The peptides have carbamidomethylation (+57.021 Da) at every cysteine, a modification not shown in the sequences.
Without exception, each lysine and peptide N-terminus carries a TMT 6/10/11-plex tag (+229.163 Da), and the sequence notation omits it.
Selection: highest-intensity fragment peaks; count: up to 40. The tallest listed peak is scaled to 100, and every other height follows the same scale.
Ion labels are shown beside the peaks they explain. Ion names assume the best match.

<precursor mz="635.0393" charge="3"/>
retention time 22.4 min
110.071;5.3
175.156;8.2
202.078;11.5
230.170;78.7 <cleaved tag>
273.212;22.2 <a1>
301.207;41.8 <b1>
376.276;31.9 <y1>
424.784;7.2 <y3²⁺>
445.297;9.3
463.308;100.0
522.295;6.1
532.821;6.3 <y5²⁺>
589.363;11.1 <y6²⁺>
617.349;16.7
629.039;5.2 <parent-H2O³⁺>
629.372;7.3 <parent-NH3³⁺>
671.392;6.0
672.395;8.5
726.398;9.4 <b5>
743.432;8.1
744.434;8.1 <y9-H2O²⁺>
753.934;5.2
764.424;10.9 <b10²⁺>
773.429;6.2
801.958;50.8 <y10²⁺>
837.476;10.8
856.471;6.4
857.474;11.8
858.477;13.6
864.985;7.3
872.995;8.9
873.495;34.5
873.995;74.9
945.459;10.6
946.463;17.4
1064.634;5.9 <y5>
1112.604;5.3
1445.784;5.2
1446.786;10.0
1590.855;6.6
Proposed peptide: APAQELSEKDK
Confidence in the match: 95%
PTMs: only the fixed ones
Elemental formula: C75[13C]12H146N17[15N]3O26
Monoisotopic mass: 1902.1031 Da
Mass error: -3.7 ppm
Bonds covered: 5 of 10
Source protein: ATP synthase subunit a (atpB, A0A1Z3W0S4)
Neutral mass: 1902.096 Da
Stretches of unproven order: P2-E5, S7-E8, K9-D10

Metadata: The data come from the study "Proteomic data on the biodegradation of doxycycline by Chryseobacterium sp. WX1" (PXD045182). Sample from Chryseobacterium sp. P567. Sample conditions: strain: WX1; material: cells; time: 24 h; medium: doxycycline degradation medium. Enzymatic digestion was performed using trypsin. The measurements used Orbitrap Exploris 480 as the mass spectrometer and HCD for fragmentation.